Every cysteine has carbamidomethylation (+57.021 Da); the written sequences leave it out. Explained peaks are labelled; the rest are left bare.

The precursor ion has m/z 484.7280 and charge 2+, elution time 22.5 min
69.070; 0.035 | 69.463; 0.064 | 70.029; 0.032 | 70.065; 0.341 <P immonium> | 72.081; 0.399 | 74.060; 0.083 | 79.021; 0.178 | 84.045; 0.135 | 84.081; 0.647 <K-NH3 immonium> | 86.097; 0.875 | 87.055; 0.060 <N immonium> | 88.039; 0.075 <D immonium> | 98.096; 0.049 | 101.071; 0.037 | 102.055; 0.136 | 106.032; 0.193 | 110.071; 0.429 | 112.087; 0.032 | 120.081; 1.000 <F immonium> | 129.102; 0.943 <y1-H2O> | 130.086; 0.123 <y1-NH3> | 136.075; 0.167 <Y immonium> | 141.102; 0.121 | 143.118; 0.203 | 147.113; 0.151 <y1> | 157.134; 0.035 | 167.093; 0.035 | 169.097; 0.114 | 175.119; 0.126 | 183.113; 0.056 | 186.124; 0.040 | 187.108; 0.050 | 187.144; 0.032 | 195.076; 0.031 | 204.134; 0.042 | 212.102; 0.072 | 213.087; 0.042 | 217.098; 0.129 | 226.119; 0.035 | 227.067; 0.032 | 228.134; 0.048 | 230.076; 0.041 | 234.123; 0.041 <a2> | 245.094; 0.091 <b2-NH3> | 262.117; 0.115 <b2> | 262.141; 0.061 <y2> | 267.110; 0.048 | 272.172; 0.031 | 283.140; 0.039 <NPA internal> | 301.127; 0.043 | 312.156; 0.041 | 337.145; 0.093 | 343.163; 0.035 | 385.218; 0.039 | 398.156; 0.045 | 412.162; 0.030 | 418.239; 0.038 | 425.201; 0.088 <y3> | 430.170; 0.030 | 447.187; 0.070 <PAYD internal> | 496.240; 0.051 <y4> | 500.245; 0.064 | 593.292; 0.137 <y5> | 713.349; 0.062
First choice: FNNPAYDK (99%)
Mods: none
Formula: C44H61N11O14
Mass error: +1.5 ppm
Cleavages seen: 6 of 7
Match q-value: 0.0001
Protein: Periplasmic murein peptide-binding protein MppA (mppA, P77348)
Location: 461-468
Precursor neutral mass: 967.441 Da

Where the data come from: The origin of the sample is Escherichia coli. Proteolytic enzyme: trypsin. Data were collected with HCD fragmentation on Q Exactive.